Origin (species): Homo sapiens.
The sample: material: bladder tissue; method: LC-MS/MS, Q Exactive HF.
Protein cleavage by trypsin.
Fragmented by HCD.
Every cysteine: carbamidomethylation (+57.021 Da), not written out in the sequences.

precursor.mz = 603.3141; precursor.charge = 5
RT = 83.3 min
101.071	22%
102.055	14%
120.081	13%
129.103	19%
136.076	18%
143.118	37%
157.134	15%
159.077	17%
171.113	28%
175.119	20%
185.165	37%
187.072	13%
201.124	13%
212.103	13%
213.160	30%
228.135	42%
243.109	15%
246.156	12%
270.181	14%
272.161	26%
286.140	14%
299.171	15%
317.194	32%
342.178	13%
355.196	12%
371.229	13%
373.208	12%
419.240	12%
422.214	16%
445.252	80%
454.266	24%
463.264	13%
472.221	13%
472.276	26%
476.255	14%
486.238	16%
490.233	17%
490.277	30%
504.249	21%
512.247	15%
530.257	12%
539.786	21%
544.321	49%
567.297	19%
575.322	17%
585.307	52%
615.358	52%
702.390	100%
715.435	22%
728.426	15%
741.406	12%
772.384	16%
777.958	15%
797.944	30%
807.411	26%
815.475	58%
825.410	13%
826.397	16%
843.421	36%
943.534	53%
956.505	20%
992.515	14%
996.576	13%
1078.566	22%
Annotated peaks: 175.119 (y(1)+) | 246.156 (y(2)+) | 317.194 (y(3)+) | 445.252 (y(4)+) | 544.321 (y(5)+) | 615.358 (y(6)+) | 702.390 (y(7)+) | 815.475 (y(8)+) | 943.534 (y(9)+) | 228.135 (b(2)+) | 342.178 (b(3)+) | 530.257 (b(5)+) | 772.384 (b(7)+) | 843.421 (b(8)+) | 956.505 (b(9)+) | 463.264 (y(9)-H2O++) | 512.247 (b(5)-H2O+) | 825.410 (b(8)-H2O+) | 826.397 (b(8)-NH3+) | 143.118 (GI-CO internal) | 159.077 (AS internal) | 171.113 (GI internal) | 185.165 (IV-CO internal) | 201.124 (SL internal) | 213.160 (IV internal) | 243.109 (QN internal) | 272.161 (LSA internal) | 299.171 (QGI internal) | 371.229 (LSAV internal) | 101.071 (immonium Q) | 102.055 (immonium E)
Peptide: VQNTSLEAIVQNASSDNQGIQLSAVQAAR, 99%
Formula: C124H210N40O47
Monoisotopic mass: 3011.5272 Da
Precursor error: +2.3 ppm
Intensity explained: 60%
Backbone bonds with an ion: 15 of 28
Organism: Homo sapiens
Precursor neutral mass: 3011.534 Da